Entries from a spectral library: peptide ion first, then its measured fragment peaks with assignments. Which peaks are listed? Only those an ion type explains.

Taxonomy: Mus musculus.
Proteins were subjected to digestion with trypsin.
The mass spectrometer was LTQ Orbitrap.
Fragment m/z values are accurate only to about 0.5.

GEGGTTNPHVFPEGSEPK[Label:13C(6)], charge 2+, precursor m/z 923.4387
523.30	14	y5
566.83	5	y10^2
599.28	7	b7-H2O
615.42	6	y11^2
722.82	5	y13^2
749.37	49	y7
750.47	12	y7 13C
764.42	4	y14-H2O^2
773.48	5	y14^2
802.01	4	y15^2
830.41	36	y16^2
833.37	5	b9-H2O
834.47	6	b9-NH3
851.38	15	b9
852.36	5	b9 13C
896.42	100	y8
897.54	23	y8 13C
914.67	49	precursor-H2O^2
950.39	61	b10
951.46	21	b10 13C
995.58	14	y9
996.59	4	y9 13C
1079.53	8	b11-H2O
1097.48	39	b11
1098.56	20	b11 13C
1132.47	8	y10
1133.61	4	y10 13C
1211.62	4	y11-H2O
1229.59	62	y11
1230.64	36	y11 13C
1323.62	14	b13
1324.58	7	b13 13C
1343.64	7	y12
1344.67	6	y12 13C
1579.73	6	b16-NH3
1596.67	34	b16
1597.71	28	b16 13C
Confidence in the match: 0.99

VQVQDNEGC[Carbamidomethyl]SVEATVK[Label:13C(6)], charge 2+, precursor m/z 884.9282
353.32	13	y3
424.29	22	y4
438.32	19	b4-NH3
553.49	35	y5
652.41	20	y6
667.41	9	b6-NH3
739.41	23	y7
771.64	100	y14^2
796.42	17	b7-NH3
813.57	19	b7
835.46	12	y15^2
875.86	37	precursor-H2O^2
899.61	12	y8
938.54	11	y9-H2O
956.56	88	y9
957.63	18	y9 13C
1085.61	23	y10
1199.67	52	y11
1200.71	16	y11 13C
1216.53	21	b11
1314.71	68	y12
1315.73	21	y12 13C
1345.66	14	b12
1442.69	37	y13
1443.66	17	y13 13C
1541.76	38	y14
1542.76	13	y14 13C
Confidence in the match: 0.99